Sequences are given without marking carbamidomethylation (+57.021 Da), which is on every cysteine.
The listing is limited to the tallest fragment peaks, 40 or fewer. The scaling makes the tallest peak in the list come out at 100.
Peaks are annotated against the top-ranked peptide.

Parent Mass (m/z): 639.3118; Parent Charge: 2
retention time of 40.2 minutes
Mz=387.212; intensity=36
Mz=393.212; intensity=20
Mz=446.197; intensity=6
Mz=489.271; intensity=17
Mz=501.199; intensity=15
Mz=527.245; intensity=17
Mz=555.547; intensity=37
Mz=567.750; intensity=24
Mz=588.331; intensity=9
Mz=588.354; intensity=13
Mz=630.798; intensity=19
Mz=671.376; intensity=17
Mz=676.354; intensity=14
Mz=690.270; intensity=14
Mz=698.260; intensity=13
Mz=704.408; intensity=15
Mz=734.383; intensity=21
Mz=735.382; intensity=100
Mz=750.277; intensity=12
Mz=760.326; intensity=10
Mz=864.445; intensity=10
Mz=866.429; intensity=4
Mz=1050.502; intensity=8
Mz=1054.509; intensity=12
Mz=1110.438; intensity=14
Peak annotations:
y4	489.271
y5	588.354
parent-NH3 2+	630.798
b6	690.270
y6	735.382
y9	1050.502
ID: LNDAEM(+15.99)VLSNR
Conf.: good
Elemental formula: C51H88N16O20S
Monoisotopic mass: 1276.6082 Da
Matched intensity: 36%
Backbone bonds with an ion: 4 of 10
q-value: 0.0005
From protein: DUF4266 domain-containing protein (SAMN05444388_1259, A0A1M5W903)
Location: 31-41
Taxon: Flavobacterium johnsoniae
Order taken from the database: L1-N2, D3-E5, L8-R11

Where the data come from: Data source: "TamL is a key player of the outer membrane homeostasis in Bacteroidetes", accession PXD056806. The sample was taken from Flavobacterium johnsoniae. Sample details: medium: CYE medium. The proteins had been digested by trypsin. What were the spectra measured on? timsTOF Pro.